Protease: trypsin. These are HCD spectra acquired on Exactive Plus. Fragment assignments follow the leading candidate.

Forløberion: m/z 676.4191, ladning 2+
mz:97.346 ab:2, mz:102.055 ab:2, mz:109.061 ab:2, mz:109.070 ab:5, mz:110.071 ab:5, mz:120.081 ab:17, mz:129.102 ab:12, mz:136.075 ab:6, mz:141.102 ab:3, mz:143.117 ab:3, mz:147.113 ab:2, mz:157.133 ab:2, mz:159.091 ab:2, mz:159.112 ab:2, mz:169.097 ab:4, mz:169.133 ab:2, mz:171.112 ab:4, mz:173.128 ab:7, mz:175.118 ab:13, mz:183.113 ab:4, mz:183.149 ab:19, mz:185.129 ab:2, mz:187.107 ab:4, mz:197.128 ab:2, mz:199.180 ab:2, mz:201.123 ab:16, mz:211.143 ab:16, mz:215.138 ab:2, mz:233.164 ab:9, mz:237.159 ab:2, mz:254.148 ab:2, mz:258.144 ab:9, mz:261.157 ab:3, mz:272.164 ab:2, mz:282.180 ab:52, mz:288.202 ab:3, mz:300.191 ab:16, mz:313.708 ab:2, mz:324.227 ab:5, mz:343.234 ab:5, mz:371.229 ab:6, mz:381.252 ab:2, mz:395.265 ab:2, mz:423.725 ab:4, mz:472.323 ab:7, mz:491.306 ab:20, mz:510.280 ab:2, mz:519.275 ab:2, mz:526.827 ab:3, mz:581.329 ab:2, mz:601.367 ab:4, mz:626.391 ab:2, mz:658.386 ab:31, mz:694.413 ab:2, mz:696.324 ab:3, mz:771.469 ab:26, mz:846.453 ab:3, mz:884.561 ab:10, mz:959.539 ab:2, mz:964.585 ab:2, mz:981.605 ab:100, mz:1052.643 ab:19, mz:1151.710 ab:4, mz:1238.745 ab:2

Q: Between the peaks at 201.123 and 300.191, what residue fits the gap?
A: The match is valine (V): gap 99.068, residue mass 99.068.

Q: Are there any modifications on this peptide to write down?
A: No modification to report.

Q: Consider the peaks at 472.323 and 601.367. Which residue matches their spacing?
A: Peak-to-peak difference 129.044; matches glutamate (E), residue mass 129.043.

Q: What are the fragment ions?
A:
175.118 y(1)
288.202 y(2)
472.323 y(4)
601.367 y(5)
658.386 y(6)
771.469 y(7)
884.561 y(8)
981.605 y(9)
491.306 y(9)²⁺
1052.643 y(10)
526.827 y(10)²⁺
1151.710 y(11)
1238.745 y(12)
201.123 b(2)
300.191 b(3)
371.229 b(4)
964.585 y(9)-NH3
183.113 b(2)-H2O
282.180 b(3)-H2O
173.128 a(2)
343.234 a(4)
141.102 internal AP-CO
143.117 internal VA-CO
157.133 internal AI-CO
159.112 internal SV-CO
169.097 internal AP
171.112 internal VA
183.149 internal PL-CO
185.129 internal AI
187.107 internal SV
211.143 internal PL
258.144 internal SVA
324.227 internal PLL
381.252 internal VAPL
395.265 internal APLL
581.329 internal PLLGEA
102.055 E immonium

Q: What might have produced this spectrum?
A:
- LSVAPLLGEAIIR - confident, 99%

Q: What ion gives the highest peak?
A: It is y(9) at m/z 981.605: the last 9 residues (PLLGEAIIR), charge 1+.